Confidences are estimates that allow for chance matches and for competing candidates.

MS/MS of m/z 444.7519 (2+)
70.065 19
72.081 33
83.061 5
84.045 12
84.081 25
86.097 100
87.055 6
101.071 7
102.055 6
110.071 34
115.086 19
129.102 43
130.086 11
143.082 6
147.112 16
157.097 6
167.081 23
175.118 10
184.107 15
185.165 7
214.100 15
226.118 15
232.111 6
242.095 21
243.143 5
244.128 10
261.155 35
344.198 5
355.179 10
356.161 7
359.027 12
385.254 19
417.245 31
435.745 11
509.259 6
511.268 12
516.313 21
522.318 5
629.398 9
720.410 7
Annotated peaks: 86.097 [imm L/I], 129.102 [y1-H2O], 261.155 [y2], 72.081 [imm V], 417.245 [y4], 84.081 [imm K-NH3], 516.313 [y5], 242.095 [b2-H2O], 147.112 [y1], 511.268 [b5-H2O], 84.045 [imm Q-NH3], 435.745 [prec-H2O 2+], 130.086 [y1-NH3], 244.128 [y2-NH3], 355.179 [b3-H2O], 629.398 [y6], 101.071 [a1], 356.161 [b3-NH3], 87.055 [imm N], 232.111 [a2], 157.097 [VG internal], 344.198 [MIV internal], 243.143 [y2-H2O]
Candidate: QMIVGVNK (prob. 0.99)
Modifications: none | Calculated monoisotopic mass: 887.4899 Da | Error: -0.7 ppm | Explained intensity: 66% | Bond coverage: 5 of 7 | Observed mass: 887.489 Da

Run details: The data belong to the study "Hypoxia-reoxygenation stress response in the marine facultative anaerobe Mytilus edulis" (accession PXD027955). The sample was obtained from Mytilus edulis. The sample: material: digestive gland mitochondria; extract: phosphoprotein enrichment; treatment: hypoxia-reoxygenation (10 min anoxia, 15 min reoxygenation). The sample was digested using trypsin. Measured on Q Exactive.